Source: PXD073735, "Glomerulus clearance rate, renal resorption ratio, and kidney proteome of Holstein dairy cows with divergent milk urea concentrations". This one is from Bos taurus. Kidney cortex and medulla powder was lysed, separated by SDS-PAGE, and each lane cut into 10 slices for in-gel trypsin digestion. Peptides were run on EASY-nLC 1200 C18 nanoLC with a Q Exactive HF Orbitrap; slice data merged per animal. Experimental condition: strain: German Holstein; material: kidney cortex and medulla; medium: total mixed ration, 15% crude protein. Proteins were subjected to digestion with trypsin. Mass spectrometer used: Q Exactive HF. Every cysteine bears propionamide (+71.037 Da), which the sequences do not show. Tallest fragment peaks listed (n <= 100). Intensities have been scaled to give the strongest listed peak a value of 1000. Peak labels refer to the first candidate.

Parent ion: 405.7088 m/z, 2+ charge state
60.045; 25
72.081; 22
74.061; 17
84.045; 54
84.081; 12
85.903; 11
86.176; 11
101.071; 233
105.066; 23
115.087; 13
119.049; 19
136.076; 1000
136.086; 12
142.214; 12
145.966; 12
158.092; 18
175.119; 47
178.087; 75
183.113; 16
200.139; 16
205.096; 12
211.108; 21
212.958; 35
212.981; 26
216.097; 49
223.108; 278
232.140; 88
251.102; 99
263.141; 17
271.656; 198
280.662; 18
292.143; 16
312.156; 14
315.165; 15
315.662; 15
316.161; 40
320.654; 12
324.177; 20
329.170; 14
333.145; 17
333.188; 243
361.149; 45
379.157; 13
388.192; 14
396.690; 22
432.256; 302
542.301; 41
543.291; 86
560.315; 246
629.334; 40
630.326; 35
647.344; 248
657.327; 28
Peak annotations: 175.119 is y1, 232.140 is y2, 333.188 is y3, 432.256 is y4, 560.315 is y5, 280.662 is y5 2+, 647.344 is y6, 324.177 is y6 2+, 251.102 is b2, 379.157 is b3, 158.092 is y1-NH3, 316.161 is y3-NH3, 542.301 is y5-H2O, 543.291 is y5-NH3, 271.656 is y5-H2O 2+, 629.334 is y6-H2O, 630.326 is y6-NH3, 315.662 is y6-NH3 2+, 361.149 is b3-H2O, 223.108 is a2, 216.097 is internal-SQ, 315.165 is internal-SQV, 60.045 is Imm-S, 72.081 is Imm-V, 74.061 is Imm-T, 84.045 is Imm-Q-NH3, 101.071 is Imm-Q, 136.076 is Imm-Y
Leading candidate: YSQVTGR
Est. probability: 99%
Modifications: none
Error: -0.1 ppm
Share of listed intensity explained: 88%
Bonds covered: 6 of 6
Species: Bos taurus
Termini: one end was not made by the enzyme
Residues the ladder does not order: none